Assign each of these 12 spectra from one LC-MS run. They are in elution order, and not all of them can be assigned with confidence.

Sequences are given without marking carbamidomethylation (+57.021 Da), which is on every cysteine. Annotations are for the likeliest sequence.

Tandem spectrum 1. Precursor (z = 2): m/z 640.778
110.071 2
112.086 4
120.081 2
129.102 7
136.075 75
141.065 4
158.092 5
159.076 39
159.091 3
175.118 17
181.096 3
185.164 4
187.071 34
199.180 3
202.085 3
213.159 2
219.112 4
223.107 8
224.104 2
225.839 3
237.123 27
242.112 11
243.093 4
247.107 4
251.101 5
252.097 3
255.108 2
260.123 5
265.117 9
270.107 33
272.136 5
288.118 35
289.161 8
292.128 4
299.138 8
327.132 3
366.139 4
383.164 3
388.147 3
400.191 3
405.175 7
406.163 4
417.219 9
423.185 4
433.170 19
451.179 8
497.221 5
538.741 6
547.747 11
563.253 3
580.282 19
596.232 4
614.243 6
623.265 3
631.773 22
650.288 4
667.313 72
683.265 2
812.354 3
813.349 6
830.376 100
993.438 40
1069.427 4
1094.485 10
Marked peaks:
175.118 → y1
289.161 → y2
417.219 → y3
580.282 → y4
667.313 → y5
830.376 → y6
993.438 → y7
497.221 → y7++
1094.485 → y8
547.747 → y8++
187.071 → b2
288.118 → b3
451.179 → b4
614.243 → b5
158.092 → y1-NH3
272.136 → y2-NH3
400.191 → y3-NH3
563.253 → y4-NH3
650.288 → y5-NH3
813.349 → y6-NH3
538.741 → y8-H2O++
270.107 → b3-H2O
433.170 → b4-H2O
596.232 → b5-H2O
683.265 → b6-H2O
159.076 → a2
260.123 → a3
423.185 → a4
631.773 → prec-H2O++
223.107 → int YS-CO
237.123 → int TY-CO
247.107 → int TY-H2O
251.101 → int YS
265.117 → int TY
292.128 → int YQ
299.138 → int YY-CO
327.132 → int YY
112.086 → Imm-R-NH3
136.075 → Imm-Y
Possible identities:
* DATYYSYQNR	99%
Modified residues: none; Cleavages seen: 8 of 9; Stretches of unproven order: D1-A2

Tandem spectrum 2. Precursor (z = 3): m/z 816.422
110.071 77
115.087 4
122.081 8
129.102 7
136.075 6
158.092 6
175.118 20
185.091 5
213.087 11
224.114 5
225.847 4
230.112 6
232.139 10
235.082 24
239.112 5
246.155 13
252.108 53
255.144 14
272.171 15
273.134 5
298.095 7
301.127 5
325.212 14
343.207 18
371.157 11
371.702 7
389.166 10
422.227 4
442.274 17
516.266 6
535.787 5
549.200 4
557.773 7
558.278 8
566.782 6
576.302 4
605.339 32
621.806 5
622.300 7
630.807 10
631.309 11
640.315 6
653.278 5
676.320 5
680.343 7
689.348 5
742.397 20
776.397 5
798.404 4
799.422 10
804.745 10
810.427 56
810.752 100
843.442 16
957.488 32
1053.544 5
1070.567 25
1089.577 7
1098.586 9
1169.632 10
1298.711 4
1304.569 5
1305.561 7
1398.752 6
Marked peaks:
175.118 → y1
272.171 → y2
343.207 → y3
442.274 → y4
605.339 → y5
742.397 → y6
371.702 → y6++
843.442 → y7
422.227 → y7++
957.488 → y8
1070.567 → y9
535.787 → y9++
1169.632 → y10
1398.752 → y12
689.348 → b11++
158.092 → y1-NH3
255.144 → y2-NH3
1053.544 → y9-NH3
566.782 → b9-H2O++
630.807 → b10-H2O++
680.343 → b11-H2O++
810.752 → prec-NH3+++
224.114 → int NH-CO
230.112 → int TQ
239.112 → int TH
252.108 → int NH
273.134 → int HY-CO
298.095 → int HC
301.127 → int HY
389.166 → int NHH
549.200 → int NHHC
110.071 → Imm-H
136.075 → Imm-Y
631.309 → b10-H2O++ iso1
Possible identities:
* MKNHHCKLTQVLNTHYVAPR	99%
Modified residues: only the fixed ones; Cleavages seen: 11 of 19; Stretches of unproven order: M1-L8, T9-Q10

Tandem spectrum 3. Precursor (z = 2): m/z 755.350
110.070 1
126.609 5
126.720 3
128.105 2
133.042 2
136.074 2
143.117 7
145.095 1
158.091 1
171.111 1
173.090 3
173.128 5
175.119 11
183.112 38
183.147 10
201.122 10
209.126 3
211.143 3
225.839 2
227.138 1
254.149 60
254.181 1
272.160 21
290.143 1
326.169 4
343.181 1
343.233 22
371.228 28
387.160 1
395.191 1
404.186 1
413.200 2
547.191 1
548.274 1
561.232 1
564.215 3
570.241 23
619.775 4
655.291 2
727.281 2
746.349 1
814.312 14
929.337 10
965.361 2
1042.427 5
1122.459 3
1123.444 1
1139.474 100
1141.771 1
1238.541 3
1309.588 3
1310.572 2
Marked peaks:
175.119 → y1
290.143 → y2
404.186 → y3
564.215 → y4
727.281 → y5
814.312 → y6
929.337 → y7
1042.427 → y8
1139.474 → y9
570.241 → y9++
1238.541 → y10
619.775 → y10++
1309.588 → y11
655.291 → y11++
201.122 → b2
272.160 → b3
371.228 → b4
158.091 → y1-NH3
387.160 → y3-NH3
547.191 → y4-NH3
561.232 → y9-H2O++
183.112 → b2-H2O
254.149 → b3-H2O
173.128 → a2
343.233 → a4
746.349 → prec-H2O++
143.117 → int AV-CO
145.095 → int TA-CO
171.111 → int AV
173.090 → int TA
183.147 → int PL-CO
211.143 → int PL
326.169 → int PLD
413.200 → int PLDS
133.042 → Imm-C(cam)
136.074 → Imm-Y
Possible identities:
* VTAVPLDSYCNDR	99%
Modified residues: only the fixed ones; Cleavages seen: 11 of 12; Stretches of unproven order: V1-T2

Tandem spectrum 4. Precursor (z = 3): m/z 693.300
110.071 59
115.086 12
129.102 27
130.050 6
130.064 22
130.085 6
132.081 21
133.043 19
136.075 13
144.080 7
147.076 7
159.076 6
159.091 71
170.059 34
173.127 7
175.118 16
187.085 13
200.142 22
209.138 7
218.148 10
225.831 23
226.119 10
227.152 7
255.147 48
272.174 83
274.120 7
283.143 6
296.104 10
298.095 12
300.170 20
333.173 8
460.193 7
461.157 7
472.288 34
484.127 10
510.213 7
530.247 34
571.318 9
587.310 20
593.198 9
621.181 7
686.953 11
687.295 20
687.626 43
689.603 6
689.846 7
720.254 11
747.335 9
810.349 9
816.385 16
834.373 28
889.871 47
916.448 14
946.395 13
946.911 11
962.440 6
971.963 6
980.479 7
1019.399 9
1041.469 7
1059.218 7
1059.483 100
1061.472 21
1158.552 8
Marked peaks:
175.118 → y1
272.174 → y2
472.288 → y4
587.310 → y5
747.335 → y6
834.373 → y7
962.440 → y8
1059.483 → y9
530.247 → y9++
1158.552 → y10
889.871 → y14++
300.170 → b2
460.193 → b3
510.213 → b7++
255.147 → y2-NH3
1041.469 → y9-H2O
687.295 → prec-H2O+++
687.626 → prec-NH3+++
226.119 → int PQ
274.120 → int LC
298.095 → int CH
461.157 → int YCH
484.127 → int CYC
110.071 → Imm-H
133.043 → Imm-C(cam)
136.075 → Imm-Y
159.091 → Imm-W
Possible identities:
* WLCYCHVPQSCDSLPR	99%
Modified residues: only the fixed ones; Cleavages seen: 11 of 15; Stretches of unproven order: W1-L2, Y4-H6, S13-L14

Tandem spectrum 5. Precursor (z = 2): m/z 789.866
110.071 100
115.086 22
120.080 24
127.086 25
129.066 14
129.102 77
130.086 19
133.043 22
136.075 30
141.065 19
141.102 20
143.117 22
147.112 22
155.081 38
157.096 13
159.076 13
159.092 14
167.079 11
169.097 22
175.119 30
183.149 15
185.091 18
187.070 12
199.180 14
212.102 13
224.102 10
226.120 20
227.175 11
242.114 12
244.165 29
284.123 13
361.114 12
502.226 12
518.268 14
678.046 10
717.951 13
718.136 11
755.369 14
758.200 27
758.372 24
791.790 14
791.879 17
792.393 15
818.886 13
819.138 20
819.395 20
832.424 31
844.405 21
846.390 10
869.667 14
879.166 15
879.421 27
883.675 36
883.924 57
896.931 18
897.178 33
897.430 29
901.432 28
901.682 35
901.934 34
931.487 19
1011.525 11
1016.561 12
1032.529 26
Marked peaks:
175.119 → y1
518.268 → y5
832.424 → y8
931.487 → y9
1032.529 → y10
361.114 → b3
133.043 → Imm-C(cam)
159.092 → Imm-W
Possible identities:
* EACWTVSNITAGNR	90%
Modified residues: only the fixed ones; Cleavages seen: 6 of 13; Stretches of unproven order: E1-C3, S7-I9, T10-N13

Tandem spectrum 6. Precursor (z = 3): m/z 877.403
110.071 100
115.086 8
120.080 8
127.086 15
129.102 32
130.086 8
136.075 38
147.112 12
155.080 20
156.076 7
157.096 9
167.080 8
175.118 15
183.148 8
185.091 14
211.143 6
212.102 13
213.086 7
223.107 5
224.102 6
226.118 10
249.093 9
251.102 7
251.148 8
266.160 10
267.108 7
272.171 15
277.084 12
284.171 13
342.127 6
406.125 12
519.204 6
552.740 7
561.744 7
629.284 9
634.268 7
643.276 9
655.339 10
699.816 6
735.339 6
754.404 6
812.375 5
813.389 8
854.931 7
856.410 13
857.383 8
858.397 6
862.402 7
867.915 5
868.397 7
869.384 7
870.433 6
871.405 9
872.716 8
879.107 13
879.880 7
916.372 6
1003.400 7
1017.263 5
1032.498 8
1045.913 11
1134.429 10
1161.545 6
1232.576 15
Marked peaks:
147.112 → y1
284.171 → y2
655.339 → y5
754.404 → y6
1032.498 → y8
1161.545 → y9
1232.576 → y10
277.084 → b2
406.125 → b3
519.204 → b4
561.744 → b9++
643.276 → b10++
699.816 → b11++
735.339 → b12++
857.383 → b14++
129.102 → y1-H2O
130.086 → y1-NH3
266.160 → y2-H2O
858.397 → y14-NH3++
213.086 → b2-CH4SO
342.127 → b3-CH4SO
552.740 → b9-H2O++
634.268 → b10-H2O++
249.093 → a2
871.405 → prec-H2O+++
223.107 → int SY-CO
251.102 → int SY
251.148 → int LH
267.108 → int HE
110.071 → Imm-H
136.075 → Imm-Y
Possible identities:
* M(ox)EEILHEHSYIAEDYVEELHK	99%
Modified residues: oxidation on M1; Cleavages seen: 13 of 20; Stretches of unproven order: M1-E2, L5-S9, E17-L19

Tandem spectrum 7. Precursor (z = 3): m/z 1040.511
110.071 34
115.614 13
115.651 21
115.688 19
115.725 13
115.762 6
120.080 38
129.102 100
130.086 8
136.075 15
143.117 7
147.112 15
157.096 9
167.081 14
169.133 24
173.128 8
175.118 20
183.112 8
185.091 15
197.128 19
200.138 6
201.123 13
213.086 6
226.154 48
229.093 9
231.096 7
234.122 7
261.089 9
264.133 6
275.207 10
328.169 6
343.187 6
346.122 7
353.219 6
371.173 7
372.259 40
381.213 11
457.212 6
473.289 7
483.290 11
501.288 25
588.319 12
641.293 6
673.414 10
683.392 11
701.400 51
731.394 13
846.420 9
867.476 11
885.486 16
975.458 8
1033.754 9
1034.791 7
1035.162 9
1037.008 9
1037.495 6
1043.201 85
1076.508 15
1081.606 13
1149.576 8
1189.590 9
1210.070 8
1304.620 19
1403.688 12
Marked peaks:
147.112 → y1
275.207 → y2
372.259 → y3
731.394 → y6
846.420 → y7
975.458 → y8
1076.508 → y9
1189.590 → y10
1304.620 → y11
1403.688 → y12
1210.070 → y21++
200.138 → b2
501.288 → b5
588.319 → b6
701.400 → b7
885.486 → b9
1081.606 → b11
129.102 → y1-H2O
130.086 → y1-NH3
483.290 → y4-H2O
183.112 → b2-NH3
371.173 → b4-NH3
683.392 → b7-H2O
867.476 → b9-H2O
473.289 → a5
328.169 → int PVM
346.122 → int TED
381.213 → int PSPV
457.212 → int PVME
641.293 → int PSPVME
120.080 → Imm-F
Possible identities:
* KAMGISIPSPVMENNFVDLTEDTEEPKK	99%
Modified residues: none; Cleavages seen: 16 of 27; Stretches of unproven order: K1-A2, M3-I5, P8-S9, P10-V11, M12-F16, T23-E25

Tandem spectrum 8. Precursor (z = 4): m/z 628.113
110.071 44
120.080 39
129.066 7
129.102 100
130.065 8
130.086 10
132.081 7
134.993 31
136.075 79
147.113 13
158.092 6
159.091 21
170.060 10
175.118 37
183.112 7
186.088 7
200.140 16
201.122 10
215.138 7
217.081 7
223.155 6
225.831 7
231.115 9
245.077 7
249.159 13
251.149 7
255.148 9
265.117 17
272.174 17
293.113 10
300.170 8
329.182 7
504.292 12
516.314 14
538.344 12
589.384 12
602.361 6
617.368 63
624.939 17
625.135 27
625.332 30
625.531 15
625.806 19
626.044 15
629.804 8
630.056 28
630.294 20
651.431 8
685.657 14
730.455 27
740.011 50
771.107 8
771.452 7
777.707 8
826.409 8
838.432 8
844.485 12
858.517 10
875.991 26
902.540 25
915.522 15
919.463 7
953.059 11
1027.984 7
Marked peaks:
175.118 → y1
538.344 → y4
651.431 → y5
902.540 → y15++
953.059 → y16++
200.140 → b2
329.182 → b3
158.092 → y1-NH3
183.112 → b2-NH3
110.071 → Imm-H
120.080 → Imm-F
136.075 → Imm-Y
Possible identities:
* AKEYITPFIRPVMQALLHIIR	90%
Modified residues: none; Cleavages seen: 7 of 20; Stretches of unproven order: A1-K2, Y4-I5, P7-L16, H18-I20

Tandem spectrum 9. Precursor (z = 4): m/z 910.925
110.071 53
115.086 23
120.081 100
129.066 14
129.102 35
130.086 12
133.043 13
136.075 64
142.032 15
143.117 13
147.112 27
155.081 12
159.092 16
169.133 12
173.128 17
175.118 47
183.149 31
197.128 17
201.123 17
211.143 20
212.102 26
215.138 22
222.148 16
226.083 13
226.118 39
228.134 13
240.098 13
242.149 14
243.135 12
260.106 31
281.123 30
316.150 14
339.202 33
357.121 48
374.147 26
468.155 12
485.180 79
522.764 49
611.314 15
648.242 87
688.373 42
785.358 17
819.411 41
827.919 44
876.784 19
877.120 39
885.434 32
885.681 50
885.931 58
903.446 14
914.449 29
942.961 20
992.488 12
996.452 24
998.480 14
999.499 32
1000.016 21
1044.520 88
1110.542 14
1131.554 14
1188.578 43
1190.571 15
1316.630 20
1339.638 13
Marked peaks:
175.118 → y1
688.373 → y7
819.411 → y8
1044.520 → y10
522.764 → y10++
1131.554 → y11
1188.578 → y12
1316.630 → y13
827.919 → y16++
942.961 → y18++
999.499 → y19++
226.083 → b2
357.121 → b3
485.180 → b4
648.242 → b5
468.155 → b4-NH3
339.202 → int PLQ
374.147 → int NMQ
611.314 → int PLQQGS
136.075 → Imm-Y
Possible identities:
* (pyro)-QNMQYPNPGMGSAGNLLTEPLQQGSPQMGGQTGLR	90%
Modified residues: cyclisation to pyroglutamate on the N-terminus; Cleavages seen: 14 of 34; Stretches of unproven order: Q1-N2, P6-L16, T18-E19, P20-Q22, P26-Q27, G29-L34

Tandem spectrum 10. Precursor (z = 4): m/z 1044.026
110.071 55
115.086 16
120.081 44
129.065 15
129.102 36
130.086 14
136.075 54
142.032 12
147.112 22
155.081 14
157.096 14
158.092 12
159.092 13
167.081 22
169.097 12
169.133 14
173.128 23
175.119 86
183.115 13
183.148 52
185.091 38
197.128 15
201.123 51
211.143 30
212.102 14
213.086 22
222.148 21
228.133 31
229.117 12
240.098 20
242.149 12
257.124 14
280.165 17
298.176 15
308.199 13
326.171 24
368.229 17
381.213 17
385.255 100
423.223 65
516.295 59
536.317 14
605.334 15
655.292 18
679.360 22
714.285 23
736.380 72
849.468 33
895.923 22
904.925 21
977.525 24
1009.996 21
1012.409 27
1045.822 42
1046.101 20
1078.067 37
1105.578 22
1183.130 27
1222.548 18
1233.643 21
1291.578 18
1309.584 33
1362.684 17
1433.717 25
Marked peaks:
175.119 → y1
385.255 → y3
516.295 → y4
679.360 → y5
736.380 → y6
849.468 → y7
977.525 → y8
1105.578 → y9
1233.643 → y10
1362.684 → y11
1433.717 → y12
1078.067 → y19++
1183.130 → y21++
201.123 → b2
714.285 → b6
1012.409 → b10
1222.548 → b12
1309.584 → b13
655.292 → b13++
904.925 → b18++
1009.996 → b20++
158.092 → y1-NH3
368.229 → y3-NH3
183.115 → b2-H2O
1291.578 → b13-H2O
895.923 → b18-H2O++
173.128 → a2
155.081 → int GP
157.096 → int PS-CO
167.081 → int PS-H2O
183.148 → int PL-CO
185.091 → int PS
211.143 → int PL
212.102 → int GGP
229.117 → int LD
242.149 → int QL
257.124 → int QQ
280.165 → int PLS-H2O
298.176 → int PLS
308.199 → int PLP
326.171 → int PLD
423.223 → int PPLD
110.071 → Imm-H
136.075 → Imm-Y
Possible identities:
* VTDHTCPSGGPLSPSLTTPLPPLDISVAEQQQLGYMPLR	90%
Modified residues: only the fixed ones; Cleavages seen: 18 of 38; Stretches of unproven order: V1-T2, D3-C6, P7-G10, P11-L12, P14-T18, P19-L20, P21-V27, P37-L38

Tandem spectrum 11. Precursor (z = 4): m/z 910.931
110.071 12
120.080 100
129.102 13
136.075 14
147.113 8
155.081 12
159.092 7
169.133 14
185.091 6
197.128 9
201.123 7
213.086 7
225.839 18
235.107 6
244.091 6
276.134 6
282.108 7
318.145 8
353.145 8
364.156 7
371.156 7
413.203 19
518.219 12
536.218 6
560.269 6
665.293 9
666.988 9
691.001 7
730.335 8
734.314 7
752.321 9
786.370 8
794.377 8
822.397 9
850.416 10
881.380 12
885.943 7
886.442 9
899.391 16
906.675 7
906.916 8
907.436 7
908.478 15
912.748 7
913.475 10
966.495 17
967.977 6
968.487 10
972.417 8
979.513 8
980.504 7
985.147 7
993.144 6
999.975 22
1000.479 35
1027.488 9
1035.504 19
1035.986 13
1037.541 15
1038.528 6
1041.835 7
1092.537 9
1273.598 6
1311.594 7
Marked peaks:
147.113 → y1
972.417 → y8
999.975 → y17++
666.988 → y17+++
1035.504 → y18++
1273.598 → y22++
1041.835 → y27+++
213.086 → b2
371.156 → b4
518.219 → b5
665.293 → b6
752.321 → b7
899.391 → b8
1311.594 → b12
129.102 → y1-H2O
967.977 → y17-CH4SO++
282.108 → b3-H2O
353.145 → b4-H2O
734.314 → b7-H2O
881.380 → b8-H2O
185.091 → a2
906.675 → prec-NH3++++
155.081 → int PG
169.133 → int PV-CO
197.128 → int PV
201.123 → int VT
235.107 → int FS
318.145 → int PGY
413.203 → int PVTD
536.218 → int PGYSM
560.269 → int PVTDF
110.071 → Imm-H
120.080 → Imm-F
136.075 → Imm-Y
968.487 → y17-CH4SO++ iso1
1000.479 → y17++ iso1
Possible identities:
* DPSAFFSFPVTDFIAPGYSMIIKHPM(ox)DFSTMK	45%
* DPSAFFSFPVTDFIAPGYSMIIKHPMDFSTM(ox)K	40%
* something unlisted	15%
Positional isomers that this scan does not fully resolve.

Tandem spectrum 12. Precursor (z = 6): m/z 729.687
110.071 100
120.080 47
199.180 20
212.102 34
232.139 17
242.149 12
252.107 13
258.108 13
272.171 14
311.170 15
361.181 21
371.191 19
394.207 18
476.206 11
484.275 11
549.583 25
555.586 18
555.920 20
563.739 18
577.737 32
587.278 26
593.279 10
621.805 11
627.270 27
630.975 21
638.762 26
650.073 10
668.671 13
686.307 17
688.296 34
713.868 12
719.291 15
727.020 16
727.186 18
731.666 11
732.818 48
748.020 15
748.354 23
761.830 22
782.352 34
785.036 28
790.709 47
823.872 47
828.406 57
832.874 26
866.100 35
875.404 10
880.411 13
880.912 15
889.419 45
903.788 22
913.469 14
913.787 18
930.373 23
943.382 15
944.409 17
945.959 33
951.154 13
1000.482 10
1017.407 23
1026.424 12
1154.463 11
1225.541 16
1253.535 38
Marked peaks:
232.139 → y2
361.181 → y3
476.206 → y4
719.291 → y6
943.382 → y8
638.762 → y11++
688.296 → y12++
761.830 → y13++
748.020 → y19+++
790.709 → y20+++
828.406 → y21+++
866.100 → y22+++
903.788 → y23+++
686.307 → b6
930.373 → b8
1017.407 → b9
1154.463 → b10
577.737 → b10++
1253.535 → b11
627.270 → b11++
732.818 → b13++
782.352 → b14++
832.874 → b15++
555.586 → b15+++
889.419 → b16++
593.279 → b16+++
945.959 → b17++
630.975 → b17+++
668.671 → b18+++
951.154 → b25+++
1026.424 → y9-CH4SO
823.872 → b15-H2O++
880.411 → b16-H2O++
880.912 → b16-NH3++
1225.541 → a11
212.102 → int PN
242.149 → int IQ
252.107 → int HN
258.108 → int QE
311.170 → int VPN
371.191 → int IQE
484.275 → int LIQE
110.071 → Imm-H
120.080 → Imm-F
555.920 → b15+++ iso1
748.354 → y19+++ iso1
Possible identities:
* RDLEGDEDSHVPNVTLLIQELIHNLFVSVM(ox)SHQDDEGR	99%
Modified residues: oxidation on M30; Cleavages seen: 20 of 37; Stretches of unproven order: R1-D6, E7-D8, P12-N13, E20-L25, S28-M30, S31-H32, Q33-D34, G37-R38

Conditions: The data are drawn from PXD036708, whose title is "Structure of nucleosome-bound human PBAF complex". The sample analysed here came from Homo sapiens. PBAF (expressed in Expi293F cells) mixed 1:1 with acetylated nucleosome plus ADP-BeF3, cross-linked with DSS, acetone precipitated, reduced, alkylated, trypsin digested, C18 desalted; EASY-nLC, Q Exactive DDA, pLink2 analysis. Sample details: strain: Expi293F; material: purified recombinant PBAF complex bound to acetylated nucleosome; treatment: DSS cross-linking with ADP-BeF3. The protease used was trypsin. Instrument and fragmentation method: Q Exactive, HCD.